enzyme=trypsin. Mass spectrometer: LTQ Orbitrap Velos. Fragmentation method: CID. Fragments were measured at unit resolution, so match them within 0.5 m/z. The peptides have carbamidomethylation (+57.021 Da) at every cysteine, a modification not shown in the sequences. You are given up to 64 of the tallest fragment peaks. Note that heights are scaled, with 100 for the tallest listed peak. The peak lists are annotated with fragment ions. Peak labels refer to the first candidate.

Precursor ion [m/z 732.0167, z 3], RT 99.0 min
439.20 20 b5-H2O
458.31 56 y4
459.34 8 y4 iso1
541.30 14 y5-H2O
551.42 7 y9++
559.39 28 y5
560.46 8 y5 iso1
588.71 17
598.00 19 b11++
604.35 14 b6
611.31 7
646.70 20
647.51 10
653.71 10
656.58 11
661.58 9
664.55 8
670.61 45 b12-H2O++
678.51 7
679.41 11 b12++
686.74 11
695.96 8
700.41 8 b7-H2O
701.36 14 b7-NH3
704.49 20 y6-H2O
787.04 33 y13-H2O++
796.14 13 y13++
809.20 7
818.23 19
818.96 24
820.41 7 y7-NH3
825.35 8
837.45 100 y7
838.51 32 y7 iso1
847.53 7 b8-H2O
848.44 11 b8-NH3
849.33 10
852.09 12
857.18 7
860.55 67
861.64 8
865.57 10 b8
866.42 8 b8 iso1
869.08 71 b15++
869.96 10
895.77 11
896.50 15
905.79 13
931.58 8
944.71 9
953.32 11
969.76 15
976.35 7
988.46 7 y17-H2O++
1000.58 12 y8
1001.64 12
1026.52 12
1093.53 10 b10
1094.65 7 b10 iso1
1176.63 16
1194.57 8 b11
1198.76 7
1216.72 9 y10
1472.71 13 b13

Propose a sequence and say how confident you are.
EAANAFNFLDTYDYTPITK
Estimated confidence: high

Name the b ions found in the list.
b6, b8, b10, b11, b12, b13 and b15.

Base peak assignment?
m/z 837.45 is identified as y7, representing the last 7 residues (DYTPITK), charge 1+.

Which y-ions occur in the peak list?
y4, y5, y7, y8, y9, y10 and y13.